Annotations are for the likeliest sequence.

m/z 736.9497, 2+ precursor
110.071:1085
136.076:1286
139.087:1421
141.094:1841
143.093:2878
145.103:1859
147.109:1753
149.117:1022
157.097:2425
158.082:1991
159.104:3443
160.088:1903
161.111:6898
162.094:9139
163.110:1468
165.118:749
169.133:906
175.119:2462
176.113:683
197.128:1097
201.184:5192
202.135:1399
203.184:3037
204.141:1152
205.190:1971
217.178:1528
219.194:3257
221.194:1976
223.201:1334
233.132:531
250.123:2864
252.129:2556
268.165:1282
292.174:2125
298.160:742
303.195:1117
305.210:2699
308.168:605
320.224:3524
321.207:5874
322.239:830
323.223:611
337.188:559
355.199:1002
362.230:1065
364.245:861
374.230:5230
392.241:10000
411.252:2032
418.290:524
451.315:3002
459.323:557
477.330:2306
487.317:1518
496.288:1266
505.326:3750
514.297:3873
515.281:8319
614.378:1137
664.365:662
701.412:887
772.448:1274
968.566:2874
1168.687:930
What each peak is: b1 (392.24), b2 (505.33), y1 (451.32), y6 (968.57), whole tag (305.21), a2 (477.33), b2-H2O (487.32), Y immonium (136.08), y4 (772.45), y2 (614.38), y3 (701.41), a1 (364.25)
Match: [+304.2054]-SIPVASYK[+304.2054] 99%
Chemical formula: C54[13C]14H113N15[15N]2O18 | Theoretical neutral mass: 1471.8860 Da | Precursor mass error: -0.8 ppm | Share of listed intensity explained: 22% | Backbone bonds with an ion: 6 of 7 | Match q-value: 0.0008 | From protein: DUF3598 domain-containing protein (PHATRDRAFT_48208, B7G6C4) | Location: 239-246 | Organism: Phaeodactylum tricornutum | Residues the ladder does not order: P3-V4

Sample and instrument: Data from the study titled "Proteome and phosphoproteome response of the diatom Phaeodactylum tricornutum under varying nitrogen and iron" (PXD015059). The sample under study is from Phaeodactylum tricornutum. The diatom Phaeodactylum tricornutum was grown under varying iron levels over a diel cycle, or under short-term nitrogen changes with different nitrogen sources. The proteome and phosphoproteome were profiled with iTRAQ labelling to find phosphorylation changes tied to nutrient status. The sample: material: cells. Cleavage enzyme: trypsin. The experiment used LTQ Orbitrap Velos as its mass spectrometer.